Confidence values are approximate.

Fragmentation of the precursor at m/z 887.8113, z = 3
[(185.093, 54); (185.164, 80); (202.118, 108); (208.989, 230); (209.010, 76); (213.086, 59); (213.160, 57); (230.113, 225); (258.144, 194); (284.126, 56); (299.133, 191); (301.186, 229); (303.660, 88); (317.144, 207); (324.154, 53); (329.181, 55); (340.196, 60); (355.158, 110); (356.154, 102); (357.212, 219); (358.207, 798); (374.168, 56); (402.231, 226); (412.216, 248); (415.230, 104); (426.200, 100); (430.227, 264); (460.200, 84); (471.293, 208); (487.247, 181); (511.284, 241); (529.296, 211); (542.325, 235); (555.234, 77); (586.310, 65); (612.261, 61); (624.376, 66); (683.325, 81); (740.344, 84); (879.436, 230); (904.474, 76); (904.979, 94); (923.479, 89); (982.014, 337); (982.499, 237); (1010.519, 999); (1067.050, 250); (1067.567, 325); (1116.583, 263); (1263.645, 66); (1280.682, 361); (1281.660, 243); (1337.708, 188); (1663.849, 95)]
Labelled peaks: 185.093 = internal PD-CO | 185.164 = internal IV-CO | 213.086 = internal PD | 213.160 = internal IV | 258.144 = internal SGI | 299.133 = b(4)-H2O+ | 301.186 = y(3)+ | 317.144 = b(4)+ | 329.181 = internal ASGI | 340.196 = y(4)-H2O+ | 355.158 = internal PDAA | 357.212 = internal SGIV | 358.207 = y(4)+ | 402.231 = a(5)+ | 412.216 = b(5)-H2O+ | 426.200 = internal PDAAA | 430.227 = b(5)+ | 471.293 = y(5)+ | 511.284 = b(6)-H2O+ | 529.296 = b(6)+ | 542.325 = y(6)+ | 612.261 = internal PDAAAE(+57.02) | 624.376 = b(7)-H2O+ | 904.474 = y(18)++ | 904.979 = y(18)++ M+1 | 1010.519 = y(20)++ | 1067.050 = y(21)++ | 1067.567 = b(12)+ | 1116.583 = y(22)++ | 1263.645 = y(13)-NH3+ | 1280.682 = y(13)+
Proposed peptides:
* TASGIVIPDAAAE(+57.02)KPDQGEVLAIGPGK | very low
* TASGIVIPDAAAEK(+57.02)PDQGEVLAIGPGK | very low
Same sequence; the site is what is uncertain.
Precursor neutral mass: 2660.412 Da

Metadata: The biological source of the sample is Burkholderia sp. H5.7(2011). Sample conditions: strain: SRS-46; genome: SAMN08567954; material: cells; treatment: untreated (no uranium); dose: 0 µM uranium; time: 1 day; medium: 4 M medium with 0.04% yeast extract. The protease here was trypsin. The mass spectrometer was Q Exactive.